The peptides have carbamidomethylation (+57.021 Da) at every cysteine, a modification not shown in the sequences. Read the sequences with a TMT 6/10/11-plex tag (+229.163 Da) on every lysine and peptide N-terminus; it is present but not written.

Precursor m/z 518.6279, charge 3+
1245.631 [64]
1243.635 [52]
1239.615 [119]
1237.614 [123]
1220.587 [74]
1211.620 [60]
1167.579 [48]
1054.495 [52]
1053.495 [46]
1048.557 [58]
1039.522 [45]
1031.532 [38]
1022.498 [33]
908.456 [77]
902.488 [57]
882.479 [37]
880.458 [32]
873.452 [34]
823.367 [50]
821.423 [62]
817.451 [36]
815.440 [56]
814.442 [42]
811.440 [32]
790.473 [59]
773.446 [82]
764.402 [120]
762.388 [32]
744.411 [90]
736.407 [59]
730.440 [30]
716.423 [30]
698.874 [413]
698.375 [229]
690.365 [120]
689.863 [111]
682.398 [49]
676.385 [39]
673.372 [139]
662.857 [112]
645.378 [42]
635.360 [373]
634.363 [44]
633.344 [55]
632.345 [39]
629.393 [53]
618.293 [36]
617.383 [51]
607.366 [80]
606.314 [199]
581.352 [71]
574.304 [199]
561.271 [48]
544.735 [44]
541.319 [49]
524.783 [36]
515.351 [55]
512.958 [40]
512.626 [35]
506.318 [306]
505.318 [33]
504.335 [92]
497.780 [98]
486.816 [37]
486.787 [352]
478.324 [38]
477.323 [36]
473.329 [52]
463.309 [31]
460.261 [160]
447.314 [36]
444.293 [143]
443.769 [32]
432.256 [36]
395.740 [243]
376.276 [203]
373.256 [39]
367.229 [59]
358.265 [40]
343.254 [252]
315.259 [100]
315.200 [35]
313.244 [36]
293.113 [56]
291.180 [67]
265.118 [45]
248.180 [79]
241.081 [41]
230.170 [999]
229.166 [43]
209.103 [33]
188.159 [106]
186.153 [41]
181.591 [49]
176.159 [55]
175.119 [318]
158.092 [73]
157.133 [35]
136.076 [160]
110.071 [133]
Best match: LYEEGSNKR
ID confidence: very strong, 99%
PTMs: only the fixed ones
Chemical formula: C62[13C]8H114N16[15N]2O21
Calculated monoisotopic mass: 1552.8615 Da
Precursor error: +0.2 ppm
Explained intensity: 47%
Neutral mass: 1552.862 Da
Order not fixed by the main ion series: none
Labelled peaks:
| m/z | ion |
|---|---|
| 136.076 | Y immonium |
| 158.092 | y1-NH3 |
| 175.119 | y1 |
| 230.170 | intact tag |
| 315.200 | y3-NH3^2+ |
| 315.259 | a1 |
| 343.254 | b1 |
| 367.229 | y4^2+ |
| 395.740 | y5^2+ |
| 460.261 | y6^2+ |
| 478.324 | a2 |
| 506.318 | b2 |
| 512.626 | precursor-H2O^3+ |
| 512.958 | precursor-H2O^3+ M+1 |
| 515.351 | y2-NH3 |
| 524.783 | y7^2+ |
| 606.314 | y8^2+ |
| 607.366 | a3 |
| 629.393 | y3-NH3 |
| 635.360 | b3 |
| 716.423 | y4-NH3 |
| 736.407 | a4 |
| 764.402 | b4 |
| 773.446 | y5-NH3 |
| 790.473 | y5 |
| 821.423 | b5 |
| 880.458 | a6 |
| 902.488 | y6-NH3 |
| 908.456 | b6 |
| 1022.498 | b7 |
| 1031.532 | y7-NH3 |
| 1048.557 | y7 |
| 1211.620 | y8 |

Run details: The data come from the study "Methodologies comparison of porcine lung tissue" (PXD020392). This one is from Sus scrofa domesticus. The sample: material: lung tissue; tmt mix: control and hydrogen sulfide inhalation lung samples; fraction: fraction 4. Peptides were generated by digestion with trypsin. Instrument: Orbitrap Fusion Lumos (fragmentation by HCD).